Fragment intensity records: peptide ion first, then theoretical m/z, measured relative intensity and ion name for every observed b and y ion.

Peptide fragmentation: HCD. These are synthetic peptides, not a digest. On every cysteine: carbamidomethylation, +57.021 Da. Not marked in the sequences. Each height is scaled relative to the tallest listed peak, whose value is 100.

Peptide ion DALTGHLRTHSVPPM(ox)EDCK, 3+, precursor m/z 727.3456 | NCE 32
147.113 17 y1
187.071 28 b2
300.155 20 b3
307.143 72 y2
446.681 49 y7 2+
551.791 18 b10 2+
595.307 52 b11 2+
644.841 37 b12 2+
693.368 4 b13 2+
736.835 6 y12 2+
793.377 14 y13 2+
795.301 21 y6
861.906 12 y14 2+
890.417 23 y15 2+
892.354 100 y7
937.447 14 b17 2+
940.941 35 y16 2+
991.422 5 y8
997.483 6 y17 2+
1078.454 7 y9
1102.575 6 b10
1189.607 6 b11
1288.676 28 b12

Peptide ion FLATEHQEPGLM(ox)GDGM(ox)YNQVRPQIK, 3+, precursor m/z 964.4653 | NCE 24
147.113 14 y1
261.160 22 b2
332.197 9 b3
434.772 9 y7 2+
485.308 36 y4
641.409 24 y5
675.353 91 y11 2+
699.346 20 b6
714.335 8 b13 2+
740.478 18 y6
761.378 17 y13 2+
827.405 18 b7
834.895 15 y14 2+
868.536 12 y7
873.877 9 b16 2+
956.447 98 b8
968.474 100 y17 2+
982.579 10 y8
1032.996 24 y18 2+
1097.025 26 y19 2+
1145.643 14 y9
1165.554 44 y20 2+
1204.044 27 b21 2+
1280.600 12 y22 2+
1316.118 21 y23 2+
1316.600 19 b23 2+
1370.641 12 b12
1373.142 9 b24 2+
1521.748 10 y13
1542.689 25 b14

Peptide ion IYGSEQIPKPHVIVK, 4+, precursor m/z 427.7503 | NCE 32
147.113 40 y1
246.181 27 y2
277.155 12 b2
346.726 21 y6 2+
359.265 13 y3
458.334 8 y4
458.942 5 y12 3+
459.300 42 y8 2+
515.842 17 y9 2+
532.303 6 y14 3+
579.872 10 y10 2+
595.393 7 y5
644.393 14 y11 2+
687.909 13 y12 2+
692.445 100 y6
716.420 33 y13 2+
820.540 7 y7
917.593 78 y8

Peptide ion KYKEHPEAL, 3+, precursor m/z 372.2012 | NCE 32
132.102 100 y1
203.139 12 y2
292.166 14 b2
343.685 16 b5 2+
348.172 3 y6 2+
392.211 13 b6 2+
420.261 5 b3
429.234 6 y4
456.732 47 b7 2+
492.251 16 b8 2+
549.303 3 b4
686.362 57 b5

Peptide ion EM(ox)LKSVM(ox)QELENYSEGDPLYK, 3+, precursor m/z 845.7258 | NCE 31
147.113 18 y1
277.085 14 b2
310.176 20 y2
423.260 7 y3
490.233 9 b8 2+
520.313 100 y4
554.754 33 b9 2+
635.340 8 y5
692.361 33 y6
814.371 32 b13 2+
821.404 19 y7
851.400 8 b7
908.436 72 y8
979.459 8 b8
1071.499 28 y9
1108.501 16 b9
1185.542 28 y10
1314.585 24 y11